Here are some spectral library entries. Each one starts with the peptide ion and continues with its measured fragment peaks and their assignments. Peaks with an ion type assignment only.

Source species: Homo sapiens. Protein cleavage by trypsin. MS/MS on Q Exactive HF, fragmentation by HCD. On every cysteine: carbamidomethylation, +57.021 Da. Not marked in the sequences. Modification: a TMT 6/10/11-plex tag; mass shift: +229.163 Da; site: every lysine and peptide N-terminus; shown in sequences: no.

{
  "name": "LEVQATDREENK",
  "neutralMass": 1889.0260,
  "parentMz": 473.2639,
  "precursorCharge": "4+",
  "mz_values": [230.170,343.254,376.275,596.312,699.423,444.302,571.365,560.793,452.756,315.259,651.827,490.318,619.361,543.370,770.460,671.428,510.270,112.087,748.405,587.307],
  "intensity_values": [1.00,0.46,0.41,0.35,0.33,0.31,0.30,0.22,0.20,0.20,0.16,0.16,0.11,0.11,0.10,0.09,0.09,0.09,0.08,0.07],
  "label": ["tag ion","b1","y1","y8++","b4","a2","b3","y7++","y5++","a1","y9-NH3++","y2","y3","a3","b5","a4","y6++","Imm-R-NH3","y4","y8-H2O++"]
}
How sure: 99%